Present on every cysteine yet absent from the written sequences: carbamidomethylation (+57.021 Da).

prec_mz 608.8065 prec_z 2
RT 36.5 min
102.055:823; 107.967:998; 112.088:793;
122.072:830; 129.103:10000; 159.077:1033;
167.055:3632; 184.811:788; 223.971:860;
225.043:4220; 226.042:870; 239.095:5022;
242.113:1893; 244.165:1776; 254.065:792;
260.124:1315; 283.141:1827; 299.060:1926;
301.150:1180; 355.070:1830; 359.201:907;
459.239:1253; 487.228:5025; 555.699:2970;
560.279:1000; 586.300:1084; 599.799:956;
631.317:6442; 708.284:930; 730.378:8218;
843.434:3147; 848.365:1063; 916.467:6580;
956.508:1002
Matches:
1. N[+0.9840]GKWVASNPSR (98%)
PTMs: deamidation on N1 | Elemental formula: C52H81N17O17 | Taxon: Mus musculus
Interpreted peaks: immonium R-17 at 112.088; int. AS at 159.077; b3-18 at 283.141; b3 at 301.150; y3 at 359.201; b4 at 487.228; y5 at 560.279; b5 at 586.300; p-18^2+ at 599.799; y6 at 631.317; y7 at 730.378; y8 at 916.467

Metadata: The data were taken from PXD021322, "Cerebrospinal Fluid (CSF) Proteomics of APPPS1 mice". The material is from Mus musculus. 5 µL CSF denatured in urea/thiourea, reduced with DTT, alkylated with IAA, digested with LysC and trypsin, desalted on C18 StageTips; label-free 270 min nanoLC on 50 cm PepMap C18, Q Exactive top-10 DDA, two technical replicates. Sample details: material: cerebrospinal fluid; time: adult. Proteins were proteolysed with trypsin. Fragment spectra were generated by HCD and measured on Q Exactive.